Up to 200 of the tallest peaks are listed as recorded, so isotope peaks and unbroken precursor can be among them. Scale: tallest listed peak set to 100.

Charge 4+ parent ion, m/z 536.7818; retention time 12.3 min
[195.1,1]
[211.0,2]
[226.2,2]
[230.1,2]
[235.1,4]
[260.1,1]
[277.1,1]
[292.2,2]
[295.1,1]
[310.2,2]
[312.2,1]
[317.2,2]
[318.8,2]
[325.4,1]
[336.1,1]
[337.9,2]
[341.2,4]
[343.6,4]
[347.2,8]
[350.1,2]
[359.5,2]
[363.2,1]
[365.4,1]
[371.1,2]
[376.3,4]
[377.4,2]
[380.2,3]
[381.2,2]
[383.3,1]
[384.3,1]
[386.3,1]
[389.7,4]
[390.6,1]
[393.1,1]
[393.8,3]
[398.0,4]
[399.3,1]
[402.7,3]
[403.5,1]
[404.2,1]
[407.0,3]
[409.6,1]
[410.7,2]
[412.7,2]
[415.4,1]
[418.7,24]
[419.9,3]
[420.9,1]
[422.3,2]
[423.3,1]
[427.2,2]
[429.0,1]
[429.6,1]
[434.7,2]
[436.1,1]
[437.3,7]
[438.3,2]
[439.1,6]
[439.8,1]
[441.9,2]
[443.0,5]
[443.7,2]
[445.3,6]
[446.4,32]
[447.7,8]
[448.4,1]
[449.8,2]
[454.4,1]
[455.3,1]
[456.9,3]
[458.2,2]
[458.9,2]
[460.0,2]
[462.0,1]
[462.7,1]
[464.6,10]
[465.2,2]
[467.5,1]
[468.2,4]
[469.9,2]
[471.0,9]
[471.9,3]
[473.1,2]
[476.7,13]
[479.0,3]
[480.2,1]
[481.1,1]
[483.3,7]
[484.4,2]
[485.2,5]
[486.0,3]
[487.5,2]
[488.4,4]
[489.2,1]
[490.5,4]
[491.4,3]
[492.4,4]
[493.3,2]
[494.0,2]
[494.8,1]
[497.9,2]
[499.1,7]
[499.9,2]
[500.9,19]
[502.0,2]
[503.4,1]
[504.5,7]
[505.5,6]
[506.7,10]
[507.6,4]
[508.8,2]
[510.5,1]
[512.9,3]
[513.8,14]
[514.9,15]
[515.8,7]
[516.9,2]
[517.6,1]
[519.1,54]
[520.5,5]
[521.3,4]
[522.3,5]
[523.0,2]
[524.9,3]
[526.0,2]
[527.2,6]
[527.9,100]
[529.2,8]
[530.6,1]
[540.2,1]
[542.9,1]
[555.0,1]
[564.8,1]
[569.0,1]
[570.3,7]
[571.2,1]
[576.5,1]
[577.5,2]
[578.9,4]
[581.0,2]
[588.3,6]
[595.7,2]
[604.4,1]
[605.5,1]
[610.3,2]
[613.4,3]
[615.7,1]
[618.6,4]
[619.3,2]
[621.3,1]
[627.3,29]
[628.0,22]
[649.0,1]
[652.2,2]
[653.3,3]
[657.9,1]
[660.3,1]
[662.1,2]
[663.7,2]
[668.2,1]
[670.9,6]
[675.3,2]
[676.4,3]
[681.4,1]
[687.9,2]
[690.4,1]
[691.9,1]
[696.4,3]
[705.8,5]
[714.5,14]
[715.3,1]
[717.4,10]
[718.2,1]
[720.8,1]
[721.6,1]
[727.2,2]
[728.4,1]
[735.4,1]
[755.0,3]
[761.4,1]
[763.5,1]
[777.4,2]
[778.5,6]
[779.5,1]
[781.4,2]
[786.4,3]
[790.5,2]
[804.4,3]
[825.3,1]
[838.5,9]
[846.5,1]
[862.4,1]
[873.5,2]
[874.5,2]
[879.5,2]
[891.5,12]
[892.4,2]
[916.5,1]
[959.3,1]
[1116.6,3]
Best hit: (+229.16)-SPSSESSPQHPTPPARPR - almost certain, 99%
Error: +0.4 ppm
Share of listed intensity explained: 21%
Bond coverage: 6 of 17
Protein: Dual specificity mitogen-activated protein kinase kinase 7 (MAP2K7, O14733)
Measured neutral mass: 2143.098 Da
Residues whose order the peaks leave open: P2-S4, P8-Q9, H10-R18
Fragment assignments:
ion	m/z
y9^2	514.9
y11^3	418.7
y13^2	714.5
y13^3	476.7
b1	317.2
b4	588.3
b5	717.4
b6	804.4
b9	1116.6
y14-18^3	513.8
y8^2 or b7^2	446.4
y11^2 or b10^2	627.3
y8 or b7	891.5

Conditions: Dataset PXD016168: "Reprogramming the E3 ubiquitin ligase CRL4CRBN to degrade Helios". The sample was obtained from Homo sapiens. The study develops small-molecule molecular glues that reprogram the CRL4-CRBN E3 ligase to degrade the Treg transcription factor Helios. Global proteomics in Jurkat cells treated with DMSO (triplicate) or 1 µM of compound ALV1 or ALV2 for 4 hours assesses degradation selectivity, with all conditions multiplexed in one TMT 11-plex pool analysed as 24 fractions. Conditions of this sample: run type: fraction series; strain: Jurkat; material: cells; health: T-cell acute lymphoblastic leukemia cell line; time: 4 hours; tmt channels: vehicle (DMSO) x3, ALV1 1 µM, ALV2 1 µM; fraction: 24. Protein cleavage by trypsin. The peptide ions were fragmented by CID; the mass spectrometer was Orbitrap Fusion Lumos. The fragment scans are low resolution (about ±0.5 m/z).